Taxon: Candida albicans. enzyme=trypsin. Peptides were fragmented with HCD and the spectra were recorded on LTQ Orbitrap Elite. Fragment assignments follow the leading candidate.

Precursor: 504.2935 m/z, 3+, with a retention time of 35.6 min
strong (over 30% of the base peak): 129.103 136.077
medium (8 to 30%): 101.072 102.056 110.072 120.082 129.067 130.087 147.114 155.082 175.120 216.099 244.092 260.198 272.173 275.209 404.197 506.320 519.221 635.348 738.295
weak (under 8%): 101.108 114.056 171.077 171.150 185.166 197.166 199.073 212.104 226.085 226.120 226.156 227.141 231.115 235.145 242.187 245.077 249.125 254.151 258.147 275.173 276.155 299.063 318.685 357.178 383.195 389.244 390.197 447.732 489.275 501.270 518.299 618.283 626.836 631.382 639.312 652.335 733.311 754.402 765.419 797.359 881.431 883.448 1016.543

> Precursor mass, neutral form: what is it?
Applying (m/z − 1.00728) × 3 yields 1509.859 Da.

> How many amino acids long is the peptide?
13 residues.

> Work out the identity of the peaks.
y1 +K 147.114, y2 +K 275.209, y4 +QD 518.299, y5 +I 631.382, y8 +EQQ 1016.543, y11²⁺ +PGV 635.348, b2 +KI 242.187, y1-H2O 129.103, y1-NH3 130.087, y4-NH3 501.270, y11-NH3²⁺ 626.836, a1 101.108, Q immonium 101.072, E immonium 102.056

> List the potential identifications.
1) KIPGVEQQIQDKK (99%)

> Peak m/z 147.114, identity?
The ion at m/z 147.114 is y1, corresponding to the last residue (K), charge 1+.

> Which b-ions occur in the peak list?
b2.

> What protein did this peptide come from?
NADH-ubiquinone oxidoreductase (CAALFM_CR02620CA, Q5A222), residues 134 to 146.